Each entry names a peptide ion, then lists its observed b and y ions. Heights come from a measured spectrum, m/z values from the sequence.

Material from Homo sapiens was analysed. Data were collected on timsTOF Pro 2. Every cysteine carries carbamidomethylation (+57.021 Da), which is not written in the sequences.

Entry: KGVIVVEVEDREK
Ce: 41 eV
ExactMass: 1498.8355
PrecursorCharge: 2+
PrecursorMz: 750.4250
mz: [285.192,398.276,432.257,497.345,547.283,596.413,676.326,725.456,775.394,824.524,904.437,953.567,1003.505,1068.594,1102.574,1215.658,1371.748]
intensity: [70.4,34.4,72.0,80.0,50.4,100.0,64.8,52.8,48.0,50.4,56.0,54.4,42.4,34.4,80.0,43.2,53.6]
annotation: ["b3","b4","y3","b5","y4","b6","y5","b7","y6","b8","y7","b9","y8","b10","y9","y10","y12"]

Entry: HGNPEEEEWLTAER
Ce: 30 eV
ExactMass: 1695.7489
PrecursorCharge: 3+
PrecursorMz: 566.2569
mz: [309.131,375.199,406.183,476.246,535.226,589.330,611.262,661.786,664.269,775.410,793.311,904.452,922.354,1033.495,1108.433]
intensity: [27.7,32.5,34.2,100.0,35.9,90.5,34.2,19.5,49.3,44.6,29.0,22.1,47.2,19.0,20.8]
annotation: ["b3","y3","b4","y4","b5","y5","b10++","b11++","b6","y6","b7","y7","b8","y8","b9"]

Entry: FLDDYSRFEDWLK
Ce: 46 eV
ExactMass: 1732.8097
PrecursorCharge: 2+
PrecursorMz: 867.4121
mz: [446.276,654.277,741.309,837.414,1044.479,1080.547,1173.521,1288.548,1473.664,1474.627,1587.711]
intensity: [100.0,65.9,82.9,73.2,89.0,67.1,57.3,62.2,37.8,61.0,36.6]
annotation: ["y3","b5","b6","y6","b8","y8","b9","b10","y11","b11","b12"]

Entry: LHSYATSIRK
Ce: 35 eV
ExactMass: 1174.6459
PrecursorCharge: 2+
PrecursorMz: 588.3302
mz: [251.150,338.182,572.283,604.378,673.330,675.415,838.478,925.510,1062.569]
intensity: [44.5,43.1,48.9,28.5,42.3,67.1,54.7,100.0,30.7]
annotation: ["b2","b3","b5","y5","b6","y6","y7","y8","y9"]

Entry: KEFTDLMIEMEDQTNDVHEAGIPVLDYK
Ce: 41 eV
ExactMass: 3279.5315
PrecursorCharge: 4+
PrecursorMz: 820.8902
mz: [310.176,367.708,405.213,425.203,489.752,554.273,619.793,621.288,621.330,670.864,734.372,734.408,785.399,835.923,847.492,865.412,899.952,904.514,957.466,975.551,978.496,1021.987,1087.507,1088.980,1104.594,1107.539,1152.028,1153.501,1208.570,1238.580,1241.652]
intensity: [86.1,67.7,57.0,26.6,57.0,52.5,62.6,29.1,65.8,41.8,48.7,38.0,44.9,41.8,100.0,39.9,53.8,19.6,58.3,32.3,51.3,36.1,53.8,41.8,34.8,39.2,13.9,62.6,33.5,39.9,47.5]
annotation: ["y2","y6++","b3","y3","b8++","b9++","b10++","b5","y11++","y12++","b6","y6","y14++","y15++","y7","b7","y16++","y8","y17++","y9","b8","y18++","y19++","b18++","y10","b9","y20++","b19++","y21++","b10","y11"]

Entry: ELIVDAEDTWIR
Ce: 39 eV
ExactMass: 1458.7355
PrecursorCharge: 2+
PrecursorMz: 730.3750
mz: [356.218,474.282,575.330,690.357,819.400,890.437,1005.464,1104.532,1217.616]
intensity: [46.0,36.5,46.8,51.6,15.1,54.8,100.0,51.6,31.7]
annotation: ["b3","y3","y4","y5","y6","y7","y8","y9","y10"]

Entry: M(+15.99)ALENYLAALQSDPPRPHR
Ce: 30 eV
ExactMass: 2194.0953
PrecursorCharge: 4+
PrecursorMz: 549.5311
mz: [380.222,461.206,481.252,545.281,575.249,601.823,637.342,672.860,729.402,738.313,759.437,922.434]
intensity: [67.1,31.1,32.9,38.7,44.0,100.0,27.6,37.3,40.9,23.6,19.1,21.3]
annotation: ["y6++","b4","y8++","y9++","b5","y10++","y11++","y12++","y13++","b6","y6","b8"]

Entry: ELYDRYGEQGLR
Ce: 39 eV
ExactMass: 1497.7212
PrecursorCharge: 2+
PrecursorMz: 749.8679
mz: [345.224,473.283,602.326,659.347,677.325,822.410,897.410,978.512,1026.453,1154.511,1211.533,1324.617]
intensity: [79.4,92.1,64.7,100.0,80.4,86.3,51.0,19.6,32.3,32.3,47.1,36.3]
annotation: ["y3","y4","y5","y6","b5","y7","b7","y8","b8","b9","b10","b11"]